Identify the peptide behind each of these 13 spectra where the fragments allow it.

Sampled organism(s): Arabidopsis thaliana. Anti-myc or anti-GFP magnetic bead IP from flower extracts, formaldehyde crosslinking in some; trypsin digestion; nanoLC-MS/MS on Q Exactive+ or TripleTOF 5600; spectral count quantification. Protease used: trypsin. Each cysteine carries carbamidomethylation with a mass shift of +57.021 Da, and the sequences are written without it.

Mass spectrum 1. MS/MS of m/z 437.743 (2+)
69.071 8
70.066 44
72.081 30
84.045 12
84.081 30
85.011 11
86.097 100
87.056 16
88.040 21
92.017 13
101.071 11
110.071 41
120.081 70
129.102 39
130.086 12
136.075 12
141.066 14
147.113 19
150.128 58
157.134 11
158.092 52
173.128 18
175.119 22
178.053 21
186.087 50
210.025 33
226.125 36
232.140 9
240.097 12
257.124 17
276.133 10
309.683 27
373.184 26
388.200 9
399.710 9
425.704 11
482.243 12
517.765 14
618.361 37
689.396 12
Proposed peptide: NAAPFQVK 90%
Fragment annotation:
70.066  immonium P
72.081  immonium V
84.045  immonium Q-NH3
84.081  immonium K-NH3
87.056  a1
101.071  immonium Q
120.081  immonium F
129.102  y1-H2O
130.086  y1-NH3
147.113  y1
158.092  a2
186.087  b2
240.097  b3-NH3
257.124  b3
309.683  y5++
373.184  internal-PFQ
618.361  y5
689.396  y6

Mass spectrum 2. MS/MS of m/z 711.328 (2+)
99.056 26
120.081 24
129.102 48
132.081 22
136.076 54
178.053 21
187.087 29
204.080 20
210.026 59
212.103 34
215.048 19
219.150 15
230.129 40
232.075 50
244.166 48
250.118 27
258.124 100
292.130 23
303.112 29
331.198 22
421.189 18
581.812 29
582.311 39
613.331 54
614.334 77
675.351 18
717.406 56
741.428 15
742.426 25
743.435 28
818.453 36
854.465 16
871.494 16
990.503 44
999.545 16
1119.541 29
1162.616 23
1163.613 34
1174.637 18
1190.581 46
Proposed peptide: ACAEGDTPLANFR 90%
Fragment annotation:
120.081  immonium F
204.080  a2
232.075  b2
303.112  b3
717.406  y6
818.453  y7
990.503  y9
1119.541  y10
1190.581  y11

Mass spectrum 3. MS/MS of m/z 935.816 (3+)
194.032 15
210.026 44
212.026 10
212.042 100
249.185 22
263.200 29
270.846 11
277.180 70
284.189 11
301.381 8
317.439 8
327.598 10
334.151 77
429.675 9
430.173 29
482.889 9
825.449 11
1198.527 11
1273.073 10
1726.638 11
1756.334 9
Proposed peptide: not identified

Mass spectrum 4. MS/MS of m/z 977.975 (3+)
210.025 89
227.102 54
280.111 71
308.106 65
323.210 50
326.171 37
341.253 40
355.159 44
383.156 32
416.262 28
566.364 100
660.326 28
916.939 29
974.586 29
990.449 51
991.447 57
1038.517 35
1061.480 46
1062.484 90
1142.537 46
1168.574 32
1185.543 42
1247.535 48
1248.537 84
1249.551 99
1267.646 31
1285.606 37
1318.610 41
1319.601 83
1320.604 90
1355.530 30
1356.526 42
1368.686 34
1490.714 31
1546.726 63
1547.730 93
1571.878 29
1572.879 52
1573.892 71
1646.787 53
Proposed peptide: not identified

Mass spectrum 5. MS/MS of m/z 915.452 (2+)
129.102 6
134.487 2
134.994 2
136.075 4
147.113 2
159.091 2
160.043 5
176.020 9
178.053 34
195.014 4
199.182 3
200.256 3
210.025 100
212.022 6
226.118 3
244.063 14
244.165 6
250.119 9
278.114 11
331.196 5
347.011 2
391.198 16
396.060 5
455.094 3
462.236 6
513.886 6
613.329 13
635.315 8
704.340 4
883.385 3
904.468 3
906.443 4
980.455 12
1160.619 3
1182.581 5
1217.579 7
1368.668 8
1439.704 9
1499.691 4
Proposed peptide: not identified

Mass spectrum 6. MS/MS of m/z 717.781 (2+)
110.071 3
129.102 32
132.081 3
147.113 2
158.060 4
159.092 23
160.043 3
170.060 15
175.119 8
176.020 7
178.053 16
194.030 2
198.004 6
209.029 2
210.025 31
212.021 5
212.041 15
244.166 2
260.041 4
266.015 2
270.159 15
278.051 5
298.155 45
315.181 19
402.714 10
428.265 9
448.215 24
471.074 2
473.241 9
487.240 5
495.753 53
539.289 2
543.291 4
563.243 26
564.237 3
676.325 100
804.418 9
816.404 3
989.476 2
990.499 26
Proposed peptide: unassigned

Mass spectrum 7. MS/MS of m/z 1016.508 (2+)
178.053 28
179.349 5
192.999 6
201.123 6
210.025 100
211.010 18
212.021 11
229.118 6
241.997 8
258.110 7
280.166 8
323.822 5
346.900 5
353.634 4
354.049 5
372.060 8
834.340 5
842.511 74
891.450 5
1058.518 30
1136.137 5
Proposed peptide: not identified

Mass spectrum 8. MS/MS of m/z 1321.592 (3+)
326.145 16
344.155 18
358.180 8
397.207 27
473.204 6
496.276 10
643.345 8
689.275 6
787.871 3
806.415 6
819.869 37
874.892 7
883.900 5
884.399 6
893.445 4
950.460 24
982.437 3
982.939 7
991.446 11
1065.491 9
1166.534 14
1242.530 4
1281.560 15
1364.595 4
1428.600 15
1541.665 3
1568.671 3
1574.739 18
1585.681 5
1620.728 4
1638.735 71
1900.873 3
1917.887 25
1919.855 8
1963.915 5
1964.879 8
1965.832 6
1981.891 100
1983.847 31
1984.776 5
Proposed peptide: not identified

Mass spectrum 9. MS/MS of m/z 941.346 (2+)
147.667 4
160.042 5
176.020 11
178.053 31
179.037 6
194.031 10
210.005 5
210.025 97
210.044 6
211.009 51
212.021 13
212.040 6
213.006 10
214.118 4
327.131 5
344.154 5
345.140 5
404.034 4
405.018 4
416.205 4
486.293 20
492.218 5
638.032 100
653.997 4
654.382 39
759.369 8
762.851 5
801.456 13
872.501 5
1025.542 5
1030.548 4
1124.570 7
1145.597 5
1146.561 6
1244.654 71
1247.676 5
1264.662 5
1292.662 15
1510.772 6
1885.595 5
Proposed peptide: not identified

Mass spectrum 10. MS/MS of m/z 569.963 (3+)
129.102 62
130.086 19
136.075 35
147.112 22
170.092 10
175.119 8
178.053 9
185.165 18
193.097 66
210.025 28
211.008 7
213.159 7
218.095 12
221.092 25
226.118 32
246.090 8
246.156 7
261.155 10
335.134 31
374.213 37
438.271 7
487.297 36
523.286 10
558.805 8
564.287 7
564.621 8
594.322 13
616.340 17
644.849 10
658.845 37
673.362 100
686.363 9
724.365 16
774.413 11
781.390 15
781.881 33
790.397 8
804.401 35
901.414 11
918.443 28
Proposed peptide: AEFSNGLVAAVEKMNK 20%; or KTLAKLM(ox)VEGCEANK 15%
Fragment annotation for the first candidate:
129.102  y1-H2O
130.086  y1-NH3
147.112  y1
261.155  y2
564.287  precursor-NH3+++
564.621  precursor-NH3+++ 13C
658.845  b13++
724.365  b14++
781.390  b15++

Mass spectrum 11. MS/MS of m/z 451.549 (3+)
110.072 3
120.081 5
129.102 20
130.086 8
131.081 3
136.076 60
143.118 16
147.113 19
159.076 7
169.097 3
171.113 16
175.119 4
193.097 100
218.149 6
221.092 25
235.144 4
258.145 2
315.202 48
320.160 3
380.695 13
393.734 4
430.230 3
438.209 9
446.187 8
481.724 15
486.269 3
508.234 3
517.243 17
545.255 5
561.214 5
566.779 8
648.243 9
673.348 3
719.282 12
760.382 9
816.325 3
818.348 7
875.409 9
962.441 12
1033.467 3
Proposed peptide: unassigned

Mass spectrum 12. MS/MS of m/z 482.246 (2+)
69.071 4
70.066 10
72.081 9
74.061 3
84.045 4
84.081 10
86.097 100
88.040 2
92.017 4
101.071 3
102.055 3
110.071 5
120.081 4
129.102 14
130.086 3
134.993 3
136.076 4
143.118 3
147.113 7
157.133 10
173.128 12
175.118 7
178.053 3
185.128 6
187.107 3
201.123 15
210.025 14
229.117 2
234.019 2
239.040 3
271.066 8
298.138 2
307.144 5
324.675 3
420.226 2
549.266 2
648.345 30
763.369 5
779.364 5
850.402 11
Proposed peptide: LATEELCK 85%
Fragment annotation:
74.061  immonium T
84.045  immonium E-H2O
84.081  immonium K-NH3
86.097  immonium L/I
102.055  immonium E
129.102  y1-H2O
130.086  y1-NH3
147.113  y1
157.133  a2
185.128  b2
307.144  y2
420.226  y3
549.266  y4
779.364  y6
850.402  y7

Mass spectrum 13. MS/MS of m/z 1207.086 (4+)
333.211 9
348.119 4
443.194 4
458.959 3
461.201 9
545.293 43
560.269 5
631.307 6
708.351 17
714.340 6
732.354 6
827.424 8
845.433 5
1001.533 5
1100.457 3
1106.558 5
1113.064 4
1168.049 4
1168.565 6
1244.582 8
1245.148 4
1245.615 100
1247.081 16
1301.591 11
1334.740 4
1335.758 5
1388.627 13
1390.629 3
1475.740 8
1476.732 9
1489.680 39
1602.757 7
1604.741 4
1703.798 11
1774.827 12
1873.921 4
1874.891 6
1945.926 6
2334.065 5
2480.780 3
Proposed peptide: unassigned